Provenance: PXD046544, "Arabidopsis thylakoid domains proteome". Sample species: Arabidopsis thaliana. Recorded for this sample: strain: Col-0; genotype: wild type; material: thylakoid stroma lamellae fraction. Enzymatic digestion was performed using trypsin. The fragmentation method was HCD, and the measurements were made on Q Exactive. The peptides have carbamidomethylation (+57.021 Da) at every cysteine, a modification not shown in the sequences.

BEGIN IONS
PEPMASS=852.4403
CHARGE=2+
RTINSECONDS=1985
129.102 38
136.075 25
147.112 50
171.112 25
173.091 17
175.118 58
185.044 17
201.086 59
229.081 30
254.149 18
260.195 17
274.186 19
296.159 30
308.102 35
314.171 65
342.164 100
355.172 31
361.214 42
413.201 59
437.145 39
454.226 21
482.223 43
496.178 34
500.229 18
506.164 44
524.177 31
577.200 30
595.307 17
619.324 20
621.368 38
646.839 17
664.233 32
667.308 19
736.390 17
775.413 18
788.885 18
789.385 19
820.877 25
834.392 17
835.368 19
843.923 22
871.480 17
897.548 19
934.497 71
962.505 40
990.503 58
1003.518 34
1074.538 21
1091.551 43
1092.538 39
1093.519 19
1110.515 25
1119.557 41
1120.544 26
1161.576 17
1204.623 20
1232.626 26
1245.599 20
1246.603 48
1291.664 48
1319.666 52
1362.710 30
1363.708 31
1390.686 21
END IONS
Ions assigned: 147.11 [y1+ +K], 260.20 [y2+ +I], 619.32 [y5+ +EET], 962.51 [y8+ +SQK], 1091.55 [y9+ +E], 1204.62 [y10+ +L], 1291.66 [y11+ +S], 1362.71 [y12+ +A], 229.08 [b2+ +[Formyl]-EA], 342.16 [b3+ +L], 413.20 [b4+ +A], 500.23 [b5+ +S], 129.10 [y1-H2O+], 1074.54 [y9-NH3+], 482.22 [b5-H2O+], 595.31 [b6-H2O+], 201.09 [a2+], 314.17 [a3+], 843.92 [p-NH3++], 1363.71 [y12+ 13C]
Peptide candidates:
1) [Formyl]-EALASLESQKEETIK, probability 55%
2) EALASLESQK[Formyl]EETIK, probability 15%
3) EALAS[Formyl]LESQKEETIK, probability 10%
Observed mass: 1702.866 Da